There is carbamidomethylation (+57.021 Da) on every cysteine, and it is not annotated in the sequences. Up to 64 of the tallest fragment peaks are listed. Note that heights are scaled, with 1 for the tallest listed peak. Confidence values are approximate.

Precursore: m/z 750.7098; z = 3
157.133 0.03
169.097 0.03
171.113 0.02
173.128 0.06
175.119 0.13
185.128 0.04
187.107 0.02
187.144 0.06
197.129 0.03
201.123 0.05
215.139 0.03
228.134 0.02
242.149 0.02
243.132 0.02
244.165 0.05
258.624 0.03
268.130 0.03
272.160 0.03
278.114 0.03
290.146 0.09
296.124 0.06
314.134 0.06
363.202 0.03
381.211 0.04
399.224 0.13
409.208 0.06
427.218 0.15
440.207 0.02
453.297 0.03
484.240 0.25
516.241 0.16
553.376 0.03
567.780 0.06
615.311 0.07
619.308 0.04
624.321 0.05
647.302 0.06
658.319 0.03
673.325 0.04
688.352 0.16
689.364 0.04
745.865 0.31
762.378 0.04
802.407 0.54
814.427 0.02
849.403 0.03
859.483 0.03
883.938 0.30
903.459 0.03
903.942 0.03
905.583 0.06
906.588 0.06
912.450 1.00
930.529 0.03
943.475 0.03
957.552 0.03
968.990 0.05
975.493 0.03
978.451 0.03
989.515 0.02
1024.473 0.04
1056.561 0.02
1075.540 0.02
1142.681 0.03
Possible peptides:
#1 [Gln->pyro-Glu]-QTTLGYIDQLRESFVPEDR (90%)
Modified residues: cyclisation to pyroglutamate on the N-terminus | Elemental formula: C99H152N26O34 | Theoretical neutral mass: 2249.0964 Da | Precursor mass error: +4.9 ppm | Intensity explained: 79% | Backbone bonds with an ion: 15 of 18 | Precursor neutral mass: 2249.108 Da | Residues the ladder does not order: Q1-T3, P16-E17
Peak labels: int LG 171.113, y1 175.119, int TL-CO 187.144, int VP 197.129, int TL 215.139, int QL 242.149, y4^2 258.624, int TLG 272.160, y2 290.146, b3-H2O 296.124, b3 314.134, a4 399.224, b4-H2O 409.208, b4 427.218, b5 484.240, y4 516.241, y9^2 567.780, y5 615.311, a6 619.308, y10^2 624.321, b6 647.302, y11^2 688.352, y12^2 745.865, y6 762.378, y13^2 802.407, y7 849.403, y14^2 883.938, y15-NH3^2 903.942, y15^2 912.450, y16^2 968.990, y8 978.451

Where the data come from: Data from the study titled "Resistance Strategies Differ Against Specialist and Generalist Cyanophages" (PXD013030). Sample conditions: organism: Synechococcus; treatment: cyanophage infection. Protein digestion was performed with trypsin. Spectra from Q Exactive, fragmentation method HCD.